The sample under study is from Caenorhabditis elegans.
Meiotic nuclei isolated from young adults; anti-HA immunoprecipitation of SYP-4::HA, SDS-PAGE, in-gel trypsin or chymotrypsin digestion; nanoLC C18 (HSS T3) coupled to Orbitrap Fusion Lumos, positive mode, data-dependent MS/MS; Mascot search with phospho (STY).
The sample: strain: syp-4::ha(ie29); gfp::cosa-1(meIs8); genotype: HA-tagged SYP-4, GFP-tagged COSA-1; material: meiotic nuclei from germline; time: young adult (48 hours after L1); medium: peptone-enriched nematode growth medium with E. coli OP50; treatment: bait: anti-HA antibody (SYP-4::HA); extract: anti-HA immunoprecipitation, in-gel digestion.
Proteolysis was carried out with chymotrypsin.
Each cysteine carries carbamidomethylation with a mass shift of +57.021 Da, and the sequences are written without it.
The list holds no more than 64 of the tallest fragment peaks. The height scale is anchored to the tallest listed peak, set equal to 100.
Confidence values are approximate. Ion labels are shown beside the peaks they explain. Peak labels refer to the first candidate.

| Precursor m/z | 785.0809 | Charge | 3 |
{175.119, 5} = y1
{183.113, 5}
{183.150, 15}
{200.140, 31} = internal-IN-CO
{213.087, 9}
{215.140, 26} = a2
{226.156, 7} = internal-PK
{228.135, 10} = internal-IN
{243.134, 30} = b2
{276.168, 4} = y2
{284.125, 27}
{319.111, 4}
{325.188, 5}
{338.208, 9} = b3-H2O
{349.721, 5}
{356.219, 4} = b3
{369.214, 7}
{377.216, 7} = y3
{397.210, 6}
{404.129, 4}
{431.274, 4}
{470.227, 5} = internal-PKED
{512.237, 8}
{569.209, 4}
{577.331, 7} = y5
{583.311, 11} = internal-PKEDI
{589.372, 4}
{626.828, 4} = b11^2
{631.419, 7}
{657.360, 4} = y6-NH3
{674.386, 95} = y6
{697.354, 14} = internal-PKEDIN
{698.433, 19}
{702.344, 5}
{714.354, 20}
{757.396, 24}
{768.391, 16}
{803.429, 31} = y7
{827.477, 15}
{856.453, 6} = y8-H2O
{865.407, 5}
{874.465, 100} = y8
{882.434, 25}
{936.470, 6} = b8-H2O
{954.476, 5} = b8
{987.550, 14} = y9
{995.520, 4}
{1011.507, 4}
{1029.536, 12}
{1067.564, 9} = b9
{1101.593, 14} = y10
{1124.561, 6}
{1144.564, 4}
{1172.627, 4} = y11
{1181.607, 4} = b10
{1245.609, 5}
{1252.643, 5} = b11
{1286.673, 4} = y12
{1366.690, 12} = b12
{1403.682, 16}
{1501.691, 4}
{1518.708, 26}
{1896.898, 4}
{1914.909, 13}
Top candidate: EILEPKEDINANIAEPSITTR
Assignment confidence: confident, 99%
Modifications: none; Monoisotopic mass: 2352.2173 Da; Precursor mass error: +1.5 ppm; Share of listed intensity explained: 59%; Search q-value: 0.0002; Protein match: Putative fatty acid elongase 3 (elo-3, P49191); Measured neutral mass: 2352.221 Da; Specificity: one end was not made by the enzyme